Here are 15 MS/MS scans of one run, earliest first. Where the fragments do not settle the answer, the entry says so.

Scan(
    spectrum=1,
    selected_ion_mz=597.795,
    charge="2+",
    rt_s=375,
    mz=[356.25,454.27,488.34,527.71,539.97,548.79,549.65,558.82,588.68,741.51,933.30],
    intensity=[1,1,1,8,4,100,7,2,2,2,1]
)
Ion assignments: 356.25 (b2-H3PO4+) | 454.27 (b2+) | 548.79 (p-H3PO4++) | 588.68 (p-H2O++)
Shortlist:
* [TMT6plex]-GS[Phospho]PRPESR - highly likely
Modifications: a TMT 6/10/11-plex tag on the N-terminus and phosphorylation on S2
From protein: Transmembrane protein 245 (Tmem245, B1AZA5)
Position in protein: 15-22
Species: Mus musculus
Measured neutral mass: 1193.575 Da

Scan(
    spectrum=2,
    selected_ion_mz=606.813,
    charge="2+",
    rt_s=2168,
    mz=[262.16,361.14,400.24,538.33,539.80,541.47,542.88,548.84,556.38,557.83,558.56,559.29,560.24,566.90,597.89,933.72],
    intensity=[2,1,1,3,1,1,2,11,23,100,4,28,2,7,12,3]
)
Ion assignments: 262.16 (y2+) | 361.14 (y3+) | 400.24 (b2+) | 556.38 (b4-H3PO4+) | 557.83 (p-H3PO4++) | 559.29 (y5+) | 560.24 (y5+ M+1) | 597.89 (p-H2O++)
Shortlist:
* [TMT6plex]-AVSS[Phospho]PTVSR - more likely than not
* [TMT6plex]-AVS[Phospho]SPTVSR - less likely
The site of the modification is ambiguous.
From protein: Tubulin polymerization-promoting protein (Tppp, Q7TQD2)
Position in protein: 156-164
Species: Mus musculus
Measured neutral mass: 1211.611 Da

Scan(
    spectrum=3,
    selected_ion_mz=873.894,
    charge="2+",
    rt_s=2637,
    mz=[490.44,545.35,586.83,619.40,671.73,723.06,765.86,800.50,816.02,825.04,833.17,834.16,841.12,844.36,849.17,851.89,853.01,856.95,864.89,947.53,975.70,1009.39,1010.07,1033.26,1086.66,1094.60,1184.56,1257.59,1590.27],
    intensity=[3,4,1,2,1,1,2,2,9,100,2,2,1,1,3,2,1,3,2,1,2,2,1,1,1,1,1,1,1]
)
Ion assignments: 490.44 (y3+) | 545.35 (b3+) | 619.40 (y4+) | 800.50 (b6-H3PO4+) | 825.04 (p-H3PO4++) | 975.70 (y8-H3PO4+)
Shortlist:
* [TMT6plex]-AEDEGS[Phospho]TEEGGK[TMT6plex] - more likely than not
* [TMT6plex]-AEDEGST[Phospho]EEGGK[TMT6plex] - less likely
The site of the modification is ambiguous.
From protein: Transcription elongation factor A protein-like 5 (Tceal5, Q8CCT4)
Position in protein: 18-29
Species: Mus musculus
Measured neutral mass: 1745.773 Da

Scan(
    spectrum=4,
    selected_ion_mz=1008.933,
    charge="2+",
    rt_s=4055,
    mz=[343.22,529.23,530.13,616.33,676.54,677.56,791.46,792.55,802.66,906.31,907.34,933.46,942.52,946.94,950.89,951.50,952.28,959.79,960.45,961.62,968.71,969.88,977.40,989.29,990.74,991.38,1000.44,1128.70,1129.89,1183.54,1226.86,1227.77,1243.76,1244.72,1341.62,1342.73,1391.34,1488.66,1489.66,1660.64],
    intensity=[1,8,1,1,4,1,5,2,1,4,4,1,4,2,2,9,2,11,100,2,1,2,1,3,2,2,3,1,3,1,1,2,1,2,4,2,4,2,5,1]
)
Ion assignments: 529.23 (b3+ or y5-H2O+) | 676.54 (y6+) | 677.56 (y6+ M+1) | 791.46 (y7+) | 792.55 (y7+ M+1) | 906.31 (y8+) | 959.79 (p-H3PO4++) | 989.29 (y9-H3PO4+) | 1128.70 (b9-H3PO4+) | 1243.76 (b10-H3PO4+) | 1341.62 (b10+) | 1342.73 (b10+ M+1)
Shortlist:
* [TMT6plex]-IADSSVQT[Phospho]DDEEGEGR - more likely than not
* [TMT6plex]-IADSS[Phospho]VQTDDEEGEGR - less likely
The site of the modification is ambiguous.
From protein: Protein bassoon (Bsn, O88737)
Position in protein: 2588-2603
Species: Mus musculus
Measured neutral mass: 2015.851 Da

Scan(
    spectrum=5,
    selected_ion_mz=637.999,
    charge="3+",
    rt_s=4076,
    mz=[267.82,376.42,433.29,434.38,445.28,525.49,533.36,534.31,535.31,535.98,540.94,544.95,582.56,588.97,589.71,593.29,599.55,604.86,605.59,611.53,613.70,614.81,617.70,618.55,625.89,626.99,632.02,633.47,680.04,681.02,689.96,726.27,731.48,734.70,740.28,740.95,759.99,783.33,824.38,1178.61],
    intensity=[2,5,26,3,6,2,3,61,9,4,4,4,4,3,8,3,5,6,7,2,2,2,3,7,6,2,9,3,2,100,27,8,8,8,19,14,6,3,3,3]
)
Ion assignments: 376.42 (y1+) | 433.29 (y2+) | 434.38 (y2+ M+1) | 445.28 (b2+) | 534.31 (y3+) | 535.31 (y3+ M+1) | 540.94 (b8-H3PO4++) | 544.95 (y8++) | 589.71 (b8++) | 632.02 (p-H2O+++) | 633.47 (y4+) | 681.02 (b10-H2O++) | 689.96 (b10++) | 731.48 (b11-H2O++) | 740.28 (b11++) | 759.99 (b12-H2O++) | 824.38 (b5+) | 1178.61 (b8+)
Shortlist:
* [TMT6plex]-SQPTT[Phospho]PQETVTGK[TMT6plex] - more likely than not
* [TMT6plex]-SQPT[Phospho]TPQETVTGK[TMT6plex] - less likely
The site of the modification is ambiguous.
From protein: Protein piccolo (Pclo, Q9QYX7)
Position in protein: 856-868
Species: Mus musculus
Measured neutral mass: 1910.975 Da

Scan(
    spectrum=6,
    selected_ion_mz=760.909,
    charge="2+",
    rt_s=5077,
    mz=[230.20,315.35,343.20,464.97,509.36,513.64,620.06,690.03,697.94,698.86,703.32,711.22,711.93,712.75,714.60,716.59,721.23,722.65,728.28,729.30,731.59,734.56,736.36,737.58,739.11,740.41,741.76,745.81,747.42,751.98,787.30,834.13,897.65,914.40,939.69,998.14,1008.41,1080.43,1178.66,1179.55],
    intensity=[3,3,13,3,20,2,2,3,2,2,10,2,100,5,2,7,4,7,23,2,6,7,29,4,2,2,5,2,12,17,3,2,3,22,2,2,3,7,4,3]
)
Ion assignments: 315.35 (a1+) | 343.20 (b1+) | 509.36 (b3-H3PO4+) | 711.93 (p-H3PO4++) | 716.59 (y4+) | 751.98 (p-H2O++) | 787.30 (b5-H2O+) | 897.65 (y6-NH3+) | 914.40 (y6+) | 1080.43 (y8-H3PO4+) | 1178.66 (y8+) | 1179.55 (y8+ M+1)
Shortlist:
* [TMT6plex]-LPS[Phospho]PTPENK[TMT6plex] - highly likely
Modifications: a TMT 6/10/11-plex tag on the N-terminus, phosphorylation on S3 and a TMT 6/10/11-plex tag on K9
From protein: Disabled homolog 2-interacting protein (Dab2ip, Q3UHC7)
Position in protein: 700-708
Species: Mus musculus
Measured neutral mass: 1519.803 Da

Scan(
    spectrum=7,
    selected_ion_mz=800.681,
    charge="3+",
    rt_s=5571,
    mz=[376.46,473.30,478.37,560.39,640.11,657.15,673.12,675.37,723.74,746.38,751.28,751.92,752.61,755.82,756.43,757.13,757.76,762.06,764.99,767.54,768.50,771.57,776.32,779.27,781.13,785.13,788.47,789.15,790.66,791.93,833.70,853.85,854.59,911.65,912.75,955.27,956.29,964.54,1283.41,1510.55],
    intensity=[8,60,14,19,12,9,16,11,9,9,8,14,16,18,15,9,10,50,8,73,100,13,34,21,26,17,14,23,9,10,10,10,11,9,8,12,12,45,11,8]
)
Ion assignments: 376.46 (y1+) | 473.30 (y2+) | 560.39 (y3+) | 675.37 (y4+) | 755.82 (b11++) | 757.13 (b5+) | 768.50 (p-H3PO4+++) | 854.59 (b13-H2O++) | 955.27 (b15-H2O++) | 964.54 (b15++) | 1283.41 (b9+) | 1510.55 (b11+)
Shortlist:
* [TMT6plex]-SAS[Phospho]SDTS[Phospho]EELNSQDSPK[TMT6plex] - less likely
* [TMT6plex]-SASS[Phospho]DTS[Phospho]EELNSQDSPK[TMT6plex] - less likely
* [TMT6plex]-SAS[Phospho]SDT[Phospho]SEELNSQDSPK[TMT6plex] - less likely
* [TMT6plex]-SASS[Phospho]DT[Phospho]SEELNSQDSPK[TMT6plex] - less likely
The site of the modification is ambiguous.
Measured neutral mass: 2399.021 Da

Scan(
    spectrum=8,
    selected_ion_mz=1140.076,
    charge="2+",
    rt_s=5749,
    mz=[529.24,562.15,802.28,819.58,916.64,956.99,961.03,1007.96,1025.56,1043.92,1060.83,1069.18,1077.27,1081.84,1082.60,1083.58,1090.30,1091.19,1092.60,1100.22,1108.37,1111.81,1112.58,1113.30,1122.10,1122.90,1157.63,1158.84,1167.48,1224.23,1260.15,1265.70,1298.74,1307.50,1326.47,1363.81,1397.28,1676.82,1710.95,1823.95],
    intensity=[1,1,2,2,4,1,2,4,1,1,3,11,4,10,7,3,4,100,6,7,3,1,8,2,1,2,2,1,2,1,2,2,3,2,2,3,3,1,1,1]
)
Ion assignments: 529.24 (b3-H3PO4+) | 819.58 (y5+) | 916.64 (y6+) | 1091.19 (p-H3PO4++) | 1112.58 (y8+) | 1265.70 (b10-H3PO4+) | 1298.74 (y10+) | 1363.81 (b10+)
Shortlist:
* [TMT6plex]-ETS[Phospho]PTRGEPVPAWEGK[TMT6plex] - more likely than not
* [TMT6plex]-ET[Phospho]SPTRGEPVPAWEGK[TMT6plex] - less likely
* [TMT6plex]-ETSPT[Phospho]RGEPVPAWEGK[TMT6plex] - less likely
The site of the modification is ambiguous.
From protein: Microtubule-associated protein 1A (Map1a, Q9QYR6)
Position in protein: 1632-1647
Species: Mus musculus
Measured neutral mass: 2278.137 Da

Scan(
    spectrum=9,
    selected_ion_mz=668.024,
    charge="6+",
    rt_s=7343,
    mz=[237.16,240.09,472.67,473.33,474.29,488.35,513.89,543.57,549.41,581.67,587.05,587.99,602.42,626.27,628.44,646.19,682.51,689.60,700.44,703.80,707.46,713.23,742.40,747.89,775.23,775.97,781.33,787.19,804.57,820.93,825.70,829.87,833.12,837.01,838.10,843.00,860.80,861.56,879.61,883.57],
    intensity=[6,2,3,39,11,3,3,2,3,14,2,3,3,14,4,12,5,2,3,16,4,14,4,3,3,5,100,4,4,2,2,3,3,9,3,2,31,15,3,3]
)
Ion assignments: 473.33 (y2+) | 474.29 (y2+ M+1) | 646.19 (b10++) | 689.60 (y4+) | 707.46 (b5-H2O+) | 713.23 (y11++) | 837.01 (b20+++) | 860.80 (b21+++) | 883.57 (y16-H3PO4++)
Shortlist:
* [TMT6plex]-ADPVLLNNHSNLK[TMT6plex]PAPTVPAAPSS[Phospho]PDATSEPK[TMT6plex] - more likely than not
* [TMT6plex]-ADPVLLNNHSNLK[TMT6plex]PAPTVPAAPS[Phospho]SPDATSEPK[TMT6plex] - less likely
The site of the modification is ambiguous.
Measured neutral mass: 4002.100 Da

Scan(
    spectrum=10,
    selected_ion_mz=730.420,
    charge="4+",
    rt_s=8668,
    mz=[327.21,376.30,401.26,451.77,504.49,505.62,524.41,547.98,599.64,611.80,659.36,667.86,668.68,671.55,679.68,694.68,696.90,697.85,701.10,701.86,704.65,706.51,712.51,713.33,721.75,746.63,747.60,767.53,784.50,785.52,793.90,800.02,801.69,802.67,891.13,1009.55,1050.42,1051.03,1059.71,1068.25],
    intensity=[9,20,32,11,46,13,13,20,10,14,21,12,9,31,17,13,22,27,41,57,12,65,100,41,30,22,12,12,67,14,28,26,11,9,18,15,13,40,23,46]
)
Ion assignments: 376.30 (y1+) | 401.26 (y5++) | 451.77 (y6++) | 504.49 (y2+) | 505.62 (y2+ M+1) | 671.55 (b4+) | 704.65 (y4+) | 712.51 (y16+++) | 767.53 (b5-NH3+) | 784.50 (b5+) | 785.52 (b5+ M+1) | 801.69 (y5+) | 1009.55 (b8+) | 1068.25 (y16++)
Shortlist:
* [TMT6plex]-VITQIPGATS[Phospho]PGK[TMT6plex]VETPSLQK[TMT6plex] - more likely than not
* [TMT6plex]-VITQIPGATSPGK[TMT6plex]VET[Phospho]PSLQK[TMT6plex] - less likely
* [TMT6plex]-VITQIPGAT[Phospho]SPGK[TMT6plex]VETPSLQK[TMT6plex] - less likely
The site of the modification is ambiguous.
From protein: G protein-regulated inducer of neurite outgrowth 1 (Gprin1, Q3UNH4)
Position in protein: 567-587
Species: Mus musculus
Measured neutral mass: 2917.651 Da

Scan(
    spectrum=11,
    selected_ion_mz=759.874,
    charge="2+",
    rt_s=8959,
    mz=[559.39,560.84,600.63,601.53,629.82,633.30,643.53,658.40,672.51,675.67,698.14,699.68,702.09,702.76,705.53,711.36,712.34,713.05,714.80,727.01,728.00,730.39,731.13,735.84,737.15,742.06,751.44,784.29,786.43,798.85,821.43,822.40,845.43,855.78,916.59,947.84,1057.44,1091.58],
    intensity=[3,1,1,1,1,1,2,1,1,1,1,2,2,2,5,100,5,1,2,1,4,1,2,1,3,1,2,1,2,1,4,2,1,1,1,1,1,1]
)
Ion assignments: 559.39 (b3+) | 711.36 (p-H3PO4++) | 821.43 (b5+) | 822.40 (b5+ M+1)
Shortlist:
* [TMT6plex]-TIDFDS[Phospho]LSVGR - less likely
* [TMT6plex]-TIDFDSLS[Phospho]VGR - less likely
The site of the modification is ambiguous.
Measured neutral mass: 1517.733 Da

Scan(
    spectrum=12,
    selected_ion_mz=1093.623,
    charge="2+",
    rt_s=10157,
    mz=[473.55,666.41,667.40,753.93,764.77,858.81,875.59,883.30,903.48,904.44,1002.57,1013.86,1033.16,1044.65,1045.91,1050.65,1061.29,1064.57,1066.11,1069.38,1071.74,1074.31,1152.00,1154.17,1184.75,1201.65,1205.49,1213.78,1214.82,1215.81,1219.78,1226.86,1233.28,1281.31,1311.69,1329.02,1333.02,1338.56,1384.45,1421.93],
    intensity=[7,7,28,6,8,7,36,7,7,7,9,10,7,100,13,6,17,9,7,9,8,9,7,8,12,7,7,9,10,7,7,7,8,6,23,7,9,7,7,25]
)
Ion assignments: 473.55 (y2+) | 667.40 (y4+) | 875.59 (b7+) | 904.44 (y7-H3PO4+) | 1002.57 (y7+) | 1044.65 (p-H3PO4++) | 1071.74 (b9+) | 1184.75 (b10+) | 1213.78 (y10-H3PO4+) | 1214.82 (y9+) | 1215.81 (y9+ M+1) | 1311.69 (y10+) | 1421.93 (b13-H3PO4+)
Shortlist:
* [TMT6plex]-TVFAGAVPVLPAS[Phospho]PPPK[TMT6plex] - highly likely
Modifications: a TMT 6/10/11-plex tag on the N-terminus, phosphorylation on S13 and a TMT 6/10/11-plex tag on K17
From protein: Epidermal growth factor receptor substrate 15-like 1 (Eps15l1, Q60902)
Position in protein: 217-233
Species: Mus musculus
Measured neutral mass: 2185.231 Da

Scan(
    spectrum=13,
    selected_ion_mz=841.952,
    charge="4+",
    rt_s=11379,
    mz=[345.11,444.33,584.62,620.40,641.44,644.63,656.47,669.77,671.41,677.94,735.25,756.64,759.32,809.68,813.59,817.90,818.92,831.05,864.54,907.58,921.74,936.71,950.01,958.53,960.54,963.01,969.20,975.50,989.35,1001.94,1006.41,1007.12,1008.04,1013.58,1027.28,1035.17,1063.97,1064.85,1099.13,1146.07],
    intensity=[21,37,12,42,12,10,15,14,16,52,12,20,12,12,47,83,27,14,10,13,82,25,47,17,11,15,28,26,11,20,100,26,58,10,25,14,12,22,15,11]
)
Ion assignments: 345.11 (y3+) | 444.33 (y4+) | 620.40 (b7++) | 644.63 (y6+) | 656.47 (b4+) | 677.94 (y12++) | 759.32 (y7+) | 817.90 (p-H3PO4++++) | 864.54 (b11++ or b6-NH3+) | 950.01 (b13++) | 1006.41 (b14++) | 1063.97 (y19++) | 1099.13 (b16++)
Shortlist:
* [TMT6plex]-ISILPQK[TMT6plex]PYNDIGIGQS[Phospho]QDDSIVGLR - more likely than not
* [TMT6plex]-ISILPQK[TMT6plex]PYNDIGIGQSQDDS[Phospho]IVGLR - less likely
The site of the modification is ambiguous.
From protein: Rap guanine nucleotide exchange factor 2 (Rapgef2, Q8CHG7)
Position in protein: 542-567
Species: Mus musculus
Measured neutral mass: 3363.779 Da

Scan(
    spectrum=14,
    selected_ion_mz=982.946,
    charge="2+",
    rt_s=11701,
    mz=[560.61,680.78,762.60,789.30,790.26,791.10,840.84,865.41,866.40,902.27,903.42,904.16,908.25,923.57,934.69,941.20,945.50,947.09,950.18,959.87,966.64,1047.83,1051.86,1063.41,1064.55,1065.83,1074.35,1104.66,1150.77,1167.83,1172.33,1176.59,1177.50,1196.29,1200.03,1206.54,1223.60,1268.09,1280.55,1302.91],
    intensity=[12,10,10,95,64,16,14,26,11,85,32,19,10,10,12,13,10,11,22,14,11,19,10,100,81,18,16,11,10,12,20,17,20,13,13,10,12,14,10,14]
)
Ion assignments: 789.30 (b6+) | 865.41 (y7+) | 866.40 (y7+ M+1) | 902.27 (b7+) | 903.42 (b7+ M+1) | 1063.41 (y9+) | 1064.55 (y9+ M+1) | 1176.59 (y10+)
Shortlist:
* [Acetyl]-MQEMNLLPTPES[Phospho]PVTR - more likely than not
Measured neutral mass: 1963.877 Da

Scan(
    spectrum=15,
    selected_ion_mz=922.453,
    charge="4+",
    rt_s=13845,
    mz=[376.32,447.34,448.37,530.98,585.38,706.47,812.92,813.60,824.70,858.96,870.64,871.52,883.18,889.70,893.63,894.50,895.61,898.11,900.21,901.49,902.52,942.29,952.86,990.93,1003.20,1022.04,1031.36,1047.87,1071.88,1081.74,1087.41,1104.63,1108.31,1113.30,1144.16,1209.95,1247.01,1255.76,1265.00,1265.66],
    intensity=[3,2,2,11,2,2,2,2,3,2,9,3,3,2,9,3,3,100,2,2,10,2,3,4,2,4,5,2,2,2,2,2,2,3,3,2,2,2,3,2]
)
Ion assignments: 376.32 (y1+) | 893.63 (b15-H2O++) | 898.11 (p-H3PO4++++) | 902.52 (b15++) | 990.93 (y15++) | 1265.66 (b23-H3PO4++)
Shortlist:
* [TMT6plex]-MPSLPQDGVIQGSS[Phospho]PVDLGTELPYQC[Carbamidomethyl]TMK[TMT6plex] - less likely
* [TMT6plex]-MPSLPQDGVIQGS[Phospho]SPVDLGTELPYQC[Carbamidomethyl]TMK[TMT6plex] - less likely
The site of the modification is ambiguous.
Measured neutral mass: 3685.783 Da

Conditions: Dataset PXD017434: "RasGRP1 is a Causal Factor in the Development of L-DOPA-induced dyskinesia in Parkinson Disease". Taxonomy: Mus musculus. The study asks how striatal RasGRP1 contributes to L-DOPA-induced dyskinesia in a 6-hydroxydopamine lesioned mouse model of Parkinson disease. Striatum from wild type and RasGRP1 knockout mice treated with L-DOPA was analysed by TMT-labelled phosphoproteomics, with both genotypes multiplexed in each plex. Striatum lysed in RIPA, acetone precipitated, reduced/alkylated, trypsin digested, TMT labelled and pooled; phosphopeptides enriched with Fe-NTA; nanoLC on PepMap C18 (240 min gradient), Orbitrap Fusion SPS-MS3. Proteins were proteolysed with trypsin. The instrument in this experiment was Orbitrap Fusion; ions were fragmented by CID. MS2 resolution: low (0.5 m/z tolerance).